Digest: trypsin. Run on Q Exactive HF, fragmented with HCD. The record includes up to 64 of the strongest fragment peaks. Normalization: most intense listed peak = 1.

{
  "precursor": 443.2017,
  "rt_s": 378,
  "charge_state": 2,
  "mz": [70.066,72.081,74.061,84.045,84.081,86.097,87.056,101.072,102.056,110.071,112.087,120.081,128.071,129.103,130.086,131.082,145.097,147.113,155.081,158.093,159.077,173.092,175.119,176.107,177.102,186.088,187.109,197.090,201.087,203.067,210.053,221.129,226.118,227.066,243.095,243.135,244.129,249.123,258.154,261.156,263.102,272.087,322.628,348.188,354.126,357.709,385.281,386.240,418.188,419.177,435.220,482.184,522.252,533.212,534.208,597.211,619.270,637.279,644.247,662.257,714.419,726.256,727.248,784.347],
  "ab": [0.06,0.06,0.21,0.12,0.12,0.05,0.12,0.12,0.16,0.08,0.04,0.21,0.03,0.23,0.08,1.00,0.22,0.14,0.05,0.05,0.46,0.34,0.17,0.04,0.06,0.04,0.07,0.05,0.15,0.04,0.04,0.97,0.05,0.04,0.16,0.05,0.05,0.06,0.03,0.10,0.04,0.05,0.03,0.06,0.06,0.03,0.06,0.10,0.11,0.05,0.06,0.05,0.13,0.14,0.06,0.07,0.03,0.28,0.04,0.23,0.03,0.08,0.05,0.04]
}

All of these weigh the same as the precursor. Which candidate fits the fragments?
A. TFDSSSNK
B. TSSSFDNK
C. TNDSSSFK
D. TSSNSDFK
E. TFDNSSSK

(A)

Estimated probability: 99%
Annotation: a2 221.129, y6 637.279, y1-H2O 129.103, Imm-F 120.081, a1 74.061, y1 147.113, y5 522.252, Imm-K-NH3 84.081, Imm-N 87.056, y2 261.156, y1-NH3 130.086, b2 249.123, y3 348.188, y4 435.220, y2-NH3 244.129, y7 784.347, y6-H2O 619.270